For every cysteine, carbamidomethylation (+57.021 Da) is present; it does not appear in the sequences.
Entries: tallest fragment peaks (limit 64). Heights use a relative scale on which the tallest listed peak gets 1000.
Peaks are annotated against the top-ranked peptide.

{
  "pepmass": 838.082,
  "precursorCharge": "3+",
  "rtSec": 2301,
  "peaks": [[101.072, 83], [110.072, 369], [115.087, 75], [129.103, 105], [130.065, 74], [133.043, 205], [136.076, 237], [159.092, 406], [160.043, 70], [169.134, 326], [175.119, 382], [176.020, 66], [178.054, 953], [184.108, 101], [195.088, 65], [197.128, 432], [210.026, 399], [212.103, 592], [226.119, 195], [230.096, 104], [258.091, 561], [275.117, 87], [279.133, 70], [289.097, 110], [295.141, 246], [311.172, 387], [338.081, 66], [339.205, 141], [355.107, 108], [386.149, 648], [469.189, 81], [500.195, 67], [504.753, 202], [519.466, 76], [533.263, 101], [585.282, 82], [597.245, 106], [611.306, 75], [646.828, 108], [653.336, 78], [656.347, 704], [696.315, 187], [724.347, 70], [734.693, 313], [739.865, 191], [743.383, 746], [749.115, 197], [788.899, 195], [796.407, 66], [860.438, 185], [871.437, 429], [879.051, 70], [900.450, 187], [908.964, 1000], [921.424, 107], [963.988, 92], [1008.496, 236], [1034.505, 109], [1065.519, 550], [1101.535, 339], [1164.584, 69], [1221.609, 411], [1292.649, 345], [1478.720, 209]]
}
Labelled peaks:
908.964: y19^2
743.383: y8
656.347: y7
386.149: int(PCQ)
212.103: int(PN)
258.091: int(PC)
1065.519: y11
197.128: b2
871.437: y9
1221.609: y13
159.092: imm W
311.172: b3
175.119: y1
110.072: imm H
1292.649: y14
1101.535: y22^2
169.134: a2
734.693: y22^3
1008.496: y10
1478.720: y15
133.043: imm C(cam)
504.753: y10^2
226.119: int(QP)
739.865: y15^2
696.315: b6
900.450: y19-17^2
860.438: y18^2
339.205: int(PGAI)
289.097: int(CQ)
1034.505: b10
646.828: y14^2
921.424: b9
597.245: int(PNPCQ)
230.096: int(PC-28)
184.108: int(PN-28)
533.263: y11^2
963.988: y20-18^2
101.072: imm Q
469.189: int(PNPC)
611.306: y13^2
1164.584: y12
500.195: int(NPCQ)
796.407: y16^2
195.088: int(GH)
Proposed peptides:
1. VPNPCQPGAIWAGVGHQSPAGANAR (secure, 99%)
Elemental formula: C108H166N36O32S | Observed mass: 2511.224 Da | Stretches of unproven order: V1-P2, P4-Q6, G8-A9, P19-A24

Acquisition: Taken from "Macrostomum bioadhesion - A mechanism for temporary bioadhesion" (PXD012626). Source organism: Macrostomum lignano. The sample: strain: DV1; material: tail tissue; extract: deglycosylated. Digestion of the proteins employed trypsin. Instrument used: Q Exactive. Fragmentation used: HCD.